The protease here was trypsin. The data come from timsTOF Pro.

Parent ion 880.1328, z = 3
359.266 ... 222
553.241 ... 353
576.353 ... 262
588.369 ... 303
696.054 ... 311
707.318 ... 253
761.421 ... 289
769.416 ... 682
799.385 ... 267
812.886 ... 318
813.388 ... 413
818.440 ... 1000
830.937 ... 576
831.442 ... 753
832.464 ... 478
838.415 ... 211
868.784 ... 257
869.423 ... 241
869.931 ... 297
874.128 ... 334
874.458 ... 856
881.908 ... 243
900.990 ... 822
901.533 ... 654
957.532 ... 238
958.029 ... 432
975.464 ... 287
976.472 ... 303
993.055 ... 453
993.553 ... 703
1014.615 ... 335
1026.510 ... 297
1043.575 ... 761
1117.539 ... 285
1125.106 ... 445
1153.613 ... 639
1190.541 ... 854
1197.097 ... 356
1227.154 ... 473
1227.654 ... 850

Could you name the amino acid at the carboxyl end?
K (lysine).

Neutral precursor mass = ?
2637.377 Da, i.e. (m/z − 1.00728) × 3.

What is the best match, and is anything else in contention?
GQFGYTALHAAAQNGHLDVVQTLVK (confidence 99%)

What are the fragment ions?
818.440,y23^3
874.458,precursor-17^3
1227.654,y23^2 isotope
900.990,y17^2
1043.575,y20^2
993.553,y19^2 isotope
769.416,y22^3
901.533,y8
1153.613,y22^2
832.464,y16^2
1227.154,y23^2
993.055,y19^2
1125.106,y21^2
958.029,y18^2 isotope
813.388,b16^2 isotope
1197.097,b23^2
553.241,b5
1014.615,y9
874.128,precursor-18^3
812.886,b16^2
976.472,b19^2
588.369,y5
869.931,b17^2 isotope
761.421,y14^2
975.464,b9
1117.539,b11
576.353,y10^2
707.318,b7-18
869.423,b17^2
957.532,y18^2
359.266,y3
838.415,b8